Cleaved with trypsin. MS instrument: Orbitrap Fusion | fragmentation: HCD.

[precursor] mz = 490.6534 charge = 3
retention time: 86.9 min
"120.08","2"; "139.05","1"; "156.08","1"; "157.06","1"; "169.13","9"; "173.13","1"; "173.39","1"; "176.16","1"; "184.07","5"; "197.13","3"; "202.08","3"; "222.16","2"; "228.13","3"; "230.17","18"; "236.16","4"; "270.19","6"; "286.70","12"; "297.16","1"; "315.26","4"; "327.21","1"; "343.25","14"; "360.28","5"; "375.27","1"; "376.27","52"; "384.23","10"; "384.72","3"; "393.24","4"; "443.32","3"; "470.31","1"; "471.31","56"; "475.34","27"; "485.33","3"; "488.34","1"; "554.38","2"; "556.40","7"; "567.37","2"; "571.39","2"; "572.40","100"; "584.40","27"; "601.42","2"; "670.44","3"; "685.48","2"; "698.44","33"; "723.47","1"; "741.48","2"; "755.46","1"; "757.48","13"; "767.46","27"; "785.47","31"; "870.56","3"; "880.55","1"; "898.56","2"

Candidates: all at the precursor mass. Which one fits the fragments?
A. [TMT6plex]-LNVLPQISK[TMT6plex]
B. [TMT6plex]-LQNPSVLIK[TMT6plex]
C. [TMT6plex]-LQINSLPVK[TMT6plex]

Select C ([TMT6plex]-LQINSLPVK[TMT6plex]). Matched b and y ions per candidate: 2 for A, 3 for B and 11 for C.

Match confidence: 0.99
What each peak is:
572.40  y(3)
471.31  b(2)
376.27  y(1)
698.44  b(4)
785.47  b(5)
767.46  b(5)-H2O
475.34  y(2)
584.40  b(3)
230.17  cleaved tag
343.25  b(1)
757.48  a(5)
286.70  y(3) 2+
169.13  internal PV-CO
556.40  a(3)
184.07  internal NS-H2O
315.26  a(1)
202.08  internal NS
870.56  a(6)
670.44  a(4)
443.32  a(2)
228.13  internal IN
197.13  internal PV
554.38  y(3)-H2O
898.56  b(6)
567.37  b(3)-NH3
685.48  y(4)
880.55  b(6)-H2O